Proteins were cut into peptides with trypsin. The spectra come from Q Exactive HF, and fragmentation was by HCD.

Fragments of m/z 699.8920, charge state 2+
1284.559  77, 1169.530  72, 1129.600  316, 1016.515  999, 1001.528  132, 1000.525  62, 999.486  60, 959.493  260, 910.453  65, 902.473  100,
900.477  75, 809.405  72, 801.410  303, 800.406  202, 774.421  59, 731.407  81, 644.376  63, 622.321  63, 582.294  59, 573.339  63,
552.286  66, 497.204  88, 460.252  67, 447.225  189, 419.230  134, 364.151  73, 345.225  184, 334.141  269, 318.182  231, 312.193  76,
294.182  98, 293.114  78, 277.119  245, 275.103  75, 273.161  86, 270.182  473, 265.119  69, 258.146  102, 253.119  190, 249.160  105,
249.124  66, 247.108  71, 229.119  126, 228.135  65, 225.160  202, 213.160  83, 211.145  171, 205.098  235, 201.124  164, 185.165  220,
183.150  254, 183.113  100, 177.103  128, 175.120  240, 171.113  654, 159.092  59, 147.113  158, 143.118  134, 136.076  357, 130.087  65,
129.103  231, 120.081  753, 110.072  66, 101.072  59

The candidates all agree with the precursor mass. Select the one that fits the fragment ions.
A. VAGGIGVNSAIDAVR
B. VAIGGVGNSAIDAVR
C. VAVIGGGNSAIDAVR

C, VAVIGGGNSAIDAVR. Matched b and y ions stand at 9 for A, 9 for B and 12 for C.

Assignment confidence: 99%
Fragment matches:
  143.118 a2
  171.113 b2
  175.120 y1
  228.135 internal IGG
  270.182 b3
  345.225 y3
  460.252 y4
  573.339 y5
  644.376 y6
  731.407 y7
  902.473 y9
  959.493 y10
  999.486 y11-NH3
  1016.515 y11
  1129.600 y12